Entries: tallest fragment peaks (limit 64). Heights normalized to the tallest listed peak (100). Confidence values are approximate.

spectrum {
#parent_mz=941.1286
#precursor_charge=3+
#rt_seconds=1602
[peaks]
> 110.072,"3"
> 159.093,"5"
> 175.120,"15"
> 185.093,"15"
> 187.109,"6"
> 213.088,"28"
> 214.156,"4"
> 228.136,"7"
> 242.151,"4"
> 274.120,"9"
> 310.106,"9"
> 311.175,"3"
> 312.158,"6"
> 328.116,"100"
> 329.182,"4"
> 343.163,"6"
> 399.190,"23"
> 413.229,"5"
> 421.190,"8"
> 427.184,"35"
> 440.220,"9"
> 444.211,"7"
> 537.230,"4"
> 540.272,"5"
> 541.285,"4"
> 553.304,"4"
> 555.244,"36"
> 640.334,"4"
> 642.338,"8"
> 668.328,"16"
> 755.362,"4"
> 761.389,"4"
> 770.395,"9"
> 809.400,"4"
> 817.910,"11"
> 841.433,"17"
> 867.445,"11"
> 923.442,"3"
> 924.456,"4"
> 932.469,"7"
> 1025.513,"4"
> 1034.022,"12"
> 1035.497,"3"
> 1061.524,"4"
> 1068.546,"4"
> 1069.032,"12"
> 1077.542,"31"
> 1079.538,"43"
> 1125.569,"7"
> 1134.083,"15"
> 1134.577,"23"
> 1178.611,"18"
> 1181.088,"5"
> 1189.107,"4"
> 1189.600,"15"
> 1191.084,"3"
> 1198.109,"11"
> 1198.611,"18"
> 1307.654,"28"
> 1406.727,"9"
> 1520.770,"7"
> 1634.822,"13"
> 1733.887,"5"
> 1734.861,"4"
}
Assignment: DPDVQISWFVNNVEVHTAQTQTHR (0.99)
Elemental formula: C123H185N37O40
Error: +2.1 ppm
Backbone bonds with an ion: 19 of 23
Precursor neutral mass: 2820.364 Da
Peptide ends: one end was not made by the enzyme
Ion assignments: 175.120: y1; 413.229: y3; 541.285: y4; 642.338: y5; 770.395: y6; 841.433: y7; 1079.538: y9; 540.272: y9^2; 1178.611: y10; 1307.654: y11; 1406.727: y12; 1520.770: y13; 1634.822: y14; 817.910: y14^2; 1733.887: y15; 867.445: y15^2; 1034.022: y17^2; 1077.542: y18^2; 1134.083: y19^2; 1198.109: y20^2; 213.088: b2; 328.116: b3; 427.184: b4; 555.244: b5; 668.328: b6; 755.362: b7; 1061.524: y9-18; 809.400: y14-17^2; 932.469: y16-17^2; 1025.513: y17-17^2; 1069.032: y18-17^2; 1125.569: y19-17^2; 1189.107: y20-18^2; 1189.600: y20-17^2; 310.106: b3-18; 537.230: b5-18; 923.442: b8-18; 185.093: a2; 399.190: a4; 640.334: a6; 214.156: internal QI-28; 228.136: internal VQ; 242.151: internal QI; 274.120: internal SW; 311.175: internal QIS-18; 312.158: internal PDV; 329.182: internal QIS; 343.163: internal DVQ; 421.190: internal SWF; 440.220: internal PDVQ; 553.304: internal PDVQI; 110.072: Imm-H; 159.093: Imm-W; 1134.577: y19^2 isotope; 1198.611: y20^2 isotope

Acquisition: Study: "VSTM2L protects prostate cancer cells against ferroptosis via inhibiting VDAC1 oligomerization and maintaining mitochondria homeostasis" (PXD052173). Material from Homo sapiens was analysed. The sample: strain: LNCaP; material: cells; health: prostate cancer; genotype: overexpression of Flag-VDAC1; treatment: anti-Flag pull-down of VDAC1; extract: anti-Flag immunoprecipitate, gel bands. The sample was digested using trypsin. Run on Q Exactive HF, fragmented with HCD.